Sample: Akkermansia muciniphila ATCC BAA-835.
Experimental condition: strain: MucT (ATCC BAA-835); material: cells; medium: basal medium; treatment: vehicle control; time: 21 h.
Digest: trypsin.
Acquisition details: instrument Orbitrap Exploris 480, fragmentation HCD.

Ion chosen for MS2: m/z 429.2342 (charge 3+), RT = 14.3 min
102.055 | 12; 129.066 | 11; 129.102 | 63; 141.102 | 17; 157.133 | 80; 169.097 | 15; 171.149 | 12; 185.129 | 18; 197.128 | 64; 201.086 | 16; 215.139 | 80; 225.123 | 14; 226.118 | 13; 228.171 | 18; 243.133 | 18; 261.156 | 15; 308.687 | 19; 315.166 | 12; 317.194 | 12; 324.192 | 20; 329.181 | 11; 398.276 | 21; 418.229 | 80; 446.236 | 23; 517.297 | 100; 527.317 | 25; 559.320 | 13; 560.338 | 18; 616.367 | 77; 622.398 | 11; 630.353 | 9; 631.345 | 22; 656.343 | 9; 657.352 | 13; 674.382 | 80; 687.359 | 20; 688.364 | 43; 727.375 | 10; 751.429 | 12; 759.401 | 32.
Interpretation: GKAQAEAALEAAR
Confidence in the match: 0.90
Modified residues: none; Error: +1.7 ppm; Intensity explained: 9%; Cleavages seen: 4 of 12; Taxon: Akkermansia muciniphila
Peaks accounted for: 102.055 [immonium E]; 169.097 [b2-17]; 317.194 [y3]; 446.236 [y4]; 559.320 [y5]; 630.353 [y6]; 656.343 [b7]; 727.375 [b8]